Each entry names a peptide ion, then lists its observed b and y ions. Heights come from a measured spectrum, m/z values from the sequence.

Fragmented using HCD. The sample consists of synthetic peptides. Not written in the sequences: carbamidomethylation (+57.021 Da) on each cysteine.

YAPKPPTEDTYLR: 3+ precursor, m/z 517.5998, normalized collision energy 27
175.1190[13] "y1"
235.1077[194] "b2"
276.6606[5] "y4++"
288.2030[15] "y2"
327.6841[4] "b6++"
334.1741[3] "y5++"
449.2193[4] "y7++"
451.2664[22] "y3"
497.7456[14] "y8++"
546.2720[1000] "y9++"
552.3140[43] "y4"
610.3195[51] "y10++"
658.8459[323] "y11++"
667.3409[48] "y5"
694.3644[67] "y12++"
796.3835[23] "y6"
884.4512[2] "b8"
897.4312[10] "y7"
994.4840[37] "y8"
1091.5367[180] "y9"

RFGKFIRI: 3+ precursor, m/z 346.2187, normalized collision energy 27
132.1019[13] "y1"
152.5920[2] "b2++"
181.1028[3] "b3++"
201.1472[7] "y3++"
245.1503[43] "b4++"
274.6814[129] "y4++"
288.2030[519] "y2"
304.1768[184] "b2"
318.6844[173] "b5++"
338.7289[19] "y5++"
361.1983[715] "b3"
367.2396[16] "y6++"
375.2265[15] "b6++"
401.2871[955] "y3"
440.7738[18] "y7++"
453.2770[19] "b7++"
489.2932[554] "b4"
548.3555[1000] "y4"
636.3616[22] "b5"
676.4504[17] "y5"
733.4719[20] "y6"
749.4457[4] "b6"
880.5403[8] "y7"

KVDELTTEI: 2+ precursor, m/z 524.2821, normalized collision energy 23
132.1019[526] "y1"
228.1707[15] "b2"
261.1445[129] "y2"
343.1976[21] "b3"
343.6896[8] "b6++"
362.1922[114] "y3"
394.2134[6] "b7++"
458.7347[60] "b8++"
463.2399[74] "y4"
472.2402[52] "b4"
576.3239[19] "y5"
585.3243[191] "b5"
686.3719[282] "b6"
705.3665[5] "y6"
787.4196[390] "b7"
916.4622[1000] "b8"

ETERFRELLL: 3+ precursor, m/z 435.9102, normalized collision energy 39
132.1019[800] "y1"
231.0975[48] "b2"
245.1860[64] "y2"
410.2090[639] "b6++"
473.7953[22] "y7++"
474.7303[1000] "b7++"
516.2413[33] "b4"
531.2723[245] "b8++"
538.3166[43] "y8++"
587.8144[15] "b9++"
588.8404[73] "y9++"
663.3097[41] "b5"
790.4822[11] "y6"
819.4108[9] "b6"
948.4534[19] "b7"
1061.5375[28] "b8"

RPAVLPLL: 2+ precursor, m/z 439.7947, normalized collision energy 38
132.1019[140] "y1"
245.1860[29] "y2"
254.1611[5] "b2"
269.1790[17] "b5++"
317.7054[7] "b6++"
325.1983[33] "b3"
342.2387[37] "y3"
424.2667[294] "b4"
455.3228[3] "y4"
537.3508[1000] "b5"
634.4035[28] "b6"
747.4875[73] "b7"

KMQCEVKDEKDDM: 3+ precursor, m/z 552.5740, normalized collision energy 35
150.0583[693] "y1"
260.1427[147] "b2"
265.0853[401] "y2"
274.6196[15] "b4++"
339.1409[73] "b5++"
380.1122[53] "y3"
388.2013[189] "b3"
440.6895[450] "y7++"
490.2237[527] "y8++"
508.2072[321] "y4"
510.2361[220] "b8++"
548.2319[206] "b4"
554.7450[21] "y9++"
574.7574[194] "b9++"
634.7603[306] "y10++"
637.2498[318] "y5"
638.8049[225] "b10++"
677.2745[576] "b5"
696.3183[261] "b11++"
698.7896[508] "y11++"
752.2767[739] "y6"
753.8318[282] "b12++"
764.3098[1000] "y12++"
776.3430[375] "b6"
880.3717[496] "y7"
904.4379[28] "b7"
979.4401[82] "y8"
1019.4648[34] "b8"
1108.4827[52] "y9"
1148.5074[53] "b9"
1268.5133[92] "y10"

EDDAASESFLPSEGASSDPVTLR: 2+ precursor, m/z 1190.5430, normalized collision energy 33
175.1190[66] "y1"
245.0768[9] "b2"
288.2030[23] "y2"
360.1038[61] "b3"
389.2507[48] "y3"
431.1409[47] "b4"
502.1780[77] "b5"
585.3719[1000] "y5"
589.2100[39] "b6"
658.3281[27] "y13++"
700.3988[25] "y6"
718.2526[58] "b7"
787.4308[27] "y7"
805.2846[47] "b8"
874.4629[45] "y8"
945.5000[19] "y9"
952.3530[13] "b9"
1002.5214[132] "y10"
1065.4371[22] "b10"
1131.5641[20] "y11"
1218.5961[52] "y12"
1315.6488[975] "y13"
1428.7329[152] "y14"
1575.8013[74] "y15"
1662.8334[73] "y16"
1791.8760[13] "y17"

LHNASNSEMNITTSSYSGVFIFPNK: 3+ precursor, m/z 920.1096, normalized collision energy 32
147.1128[74] "y1"
251.1503[300] "b2"
261.1557[154] "y2"
358.2085[1000] "y3"
365.1932[78] "b3"
436.2303[64] "b4"
505.2769[694] "y4"
523.2623[43] "b5"
549.7353[132] "b10++"
606.2773[152] "b11++"
618.3610[140] "y5"
637.3052[74] "b6"
656.8011[89] "b12++"
724.3373[85] "b7"
765.4294[223] "y6"
853.3799[271] "b8"
864.4978[74] "y7"
921.5193[142] "y8"
984.4203[203] "b9"
1008.5513[288] "y9"
1098.4633[461] "b10"
1171.6146[188] "y10"
1211.5474[267] "b11"
1258.6466[113] "y11"
1312.5950[54] "b12"
1345.6787[145] "y12"
1446.7263[113] "y13"
1547.7740[96] "y14"